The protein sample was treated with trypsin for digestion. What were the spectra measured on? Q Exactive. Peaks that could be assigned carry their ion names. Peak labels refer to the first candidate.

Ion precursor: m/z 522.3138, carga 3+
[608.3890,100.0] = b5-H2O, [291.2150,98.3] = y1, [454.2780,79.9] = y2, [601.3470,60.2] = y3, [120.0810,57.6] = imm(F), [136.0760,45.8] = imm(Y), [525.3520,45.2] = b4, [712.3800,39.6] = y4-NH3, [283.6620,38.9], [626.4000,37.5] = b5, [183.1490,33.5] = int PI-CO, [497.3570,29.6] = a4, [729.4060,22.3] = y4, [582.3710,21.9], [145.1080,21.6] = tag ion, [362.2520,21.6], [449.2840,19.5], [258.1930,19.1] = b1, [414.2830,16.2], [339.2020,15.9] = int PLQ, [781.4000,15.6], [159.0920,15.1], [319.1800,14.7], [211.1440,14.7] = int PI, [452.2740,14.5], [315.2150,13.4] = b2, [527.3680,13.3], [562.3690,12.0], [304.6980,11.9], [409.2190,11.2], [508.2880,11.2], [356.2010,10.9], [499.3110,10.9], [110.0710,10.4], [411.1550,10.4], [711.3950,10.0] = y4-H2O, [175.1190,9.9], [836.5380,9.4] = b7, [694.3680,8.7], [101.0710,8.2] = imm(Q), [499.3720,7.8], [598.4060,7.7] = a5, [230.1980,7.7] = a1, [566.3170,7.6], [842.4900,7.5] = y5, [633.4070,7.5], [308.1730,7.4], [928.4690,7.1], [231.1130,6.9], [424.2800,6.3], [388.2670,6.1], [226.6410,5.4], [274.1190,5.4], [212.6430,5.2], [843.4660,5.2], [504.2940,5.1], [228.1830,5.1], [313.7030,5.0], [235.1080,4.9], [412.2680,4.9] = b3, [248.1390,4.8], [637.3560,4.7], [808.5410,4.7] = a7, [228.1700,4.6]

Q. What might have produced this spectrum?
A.
1. (+144.10)-IGPITPLQFYK(+144.10) (confidence 0.99)

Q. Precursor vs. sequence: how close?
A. With a calculated m/z of 522.3162, the error comes to -4.6 ppm.

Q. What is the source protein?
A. Bleomycin hydrolase (Blmh, Q8R016), residues 245 to 255.

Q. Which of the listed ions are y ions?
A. y1, y2, y3, y4 and y5.

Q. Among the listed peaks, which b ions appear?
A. b1, b2, b3, b4, b5 and b7.